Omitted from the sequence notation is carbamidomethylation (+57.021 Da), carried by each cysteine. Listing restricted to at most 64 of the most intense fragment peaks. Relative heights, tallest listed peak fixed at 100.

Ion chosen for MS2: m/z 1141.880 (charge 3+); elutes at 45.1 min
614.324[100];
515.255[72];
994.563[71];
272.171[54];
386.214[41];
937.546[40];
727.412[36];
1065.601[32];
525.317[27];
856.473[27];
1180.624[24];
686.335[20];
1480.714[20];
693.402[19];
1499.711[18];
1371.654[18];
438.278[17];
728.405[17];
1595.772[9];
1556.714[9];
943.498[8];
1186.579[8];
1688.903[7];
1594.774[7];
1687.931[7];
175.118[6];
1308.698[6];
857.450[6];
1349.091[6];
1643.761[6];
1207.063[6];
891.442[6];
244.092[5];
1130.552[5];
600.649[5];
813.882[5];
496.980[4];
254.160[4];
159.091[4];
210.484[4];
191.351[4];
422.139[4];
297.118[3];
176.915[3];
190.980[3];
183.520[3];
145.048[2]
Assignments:
614.324 y5
515.255 y4
994.563 y9
272.171 y2
386.214 y3
937.546 y8
727.412 y6
1065.601 y10
525.317 b5
856.473 b8
1180.624 y11
686.335 b13^2
1480.714 y14
693.402 b7
1499.711 b14
1371.654 b13
438.278 b4
1595.772 y15 iso1
1556.714 b15
943.498 b9
1186.579 b11
1594.774 y15
175.118 y1
1308.698 y12
1349.091 b26^2
1643.761 b16
244.092 int(NE)
813.882 b16-NH3^2
254.160 b2
159.091 W immonium
Shortlist:
* RPAISPAYSNENAQGSWNGDQDAGPLLVENPR, near certain, 99%
Explained intensity: 89%; From protein: Neuroligin-3 (NLGN3, Q9NZ94); Location: 671-702; Protein's organism: Homo sapiens; Observed mass: 3422.618 Da; Stretches of unproven order: R1-P2, A3-I4, P6-A7, N10-E11, N12-A13, G19-D20, P25-L26

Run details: Sample species: Homo sapiens. Digestion of the proteins employed trypsin. Dissociation method: HCD.